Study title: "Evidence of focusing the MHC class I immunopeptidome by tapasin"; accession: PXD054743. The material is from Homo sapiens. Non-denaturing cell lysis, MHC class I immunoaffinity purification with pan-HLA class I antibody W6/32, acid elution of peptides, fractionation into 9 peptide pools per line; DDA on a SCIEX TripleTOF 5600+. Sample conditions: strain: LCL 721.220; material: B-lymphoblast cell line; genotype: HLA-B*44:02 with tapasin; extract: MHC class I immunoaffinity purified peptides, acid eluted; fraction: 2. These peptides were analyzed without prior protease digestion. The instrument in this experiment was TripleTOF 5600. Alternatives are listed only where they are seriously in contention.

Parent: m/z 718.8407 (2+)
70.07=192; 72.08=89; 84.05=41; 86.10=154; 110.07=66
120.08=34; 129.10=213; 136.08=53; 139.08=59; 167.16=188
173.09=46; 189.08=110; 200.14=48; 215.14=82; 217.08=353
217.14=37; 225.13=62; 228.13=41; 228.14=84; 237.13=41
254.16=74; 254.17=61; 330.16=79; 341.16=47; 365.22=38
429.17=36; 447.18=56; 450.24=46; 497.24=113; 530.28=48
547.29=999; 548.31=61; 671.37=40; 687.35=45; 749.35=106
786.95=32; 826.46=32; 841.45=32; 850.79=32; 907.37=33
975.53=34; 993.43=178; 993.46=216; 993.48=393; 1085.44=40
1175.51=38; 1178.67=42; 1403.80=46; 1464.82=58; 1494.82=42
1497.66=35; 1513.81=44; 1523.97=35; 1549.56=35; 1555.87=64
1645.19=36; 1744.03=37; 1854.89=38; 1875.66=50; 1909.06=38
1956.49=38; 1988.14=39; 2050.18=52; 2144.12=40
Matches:
1. SELNPFSDPRQF (99%)
PTMs: none; Chemical formula: C64H93N17O21; Calculated mass: 1435.6732 Da; Precursor error: -4.4 ppm; Bond coverage: 6 of 11; Protein: Runt-related transcription factor 3 (RUNX3, Q13761); Location: 237-248; Protein's organism: Homo sapiens; Precursor neutral mass: 1435.667 Da
Ions assigned: y3 = 450.24, y4 = 547.29, y6 = 749.35, y8 = 993.48, y8^2+ = 497.24, b2 = 217.08, b3 = 330.16, y4-17 = 530.28, a2 = 189.08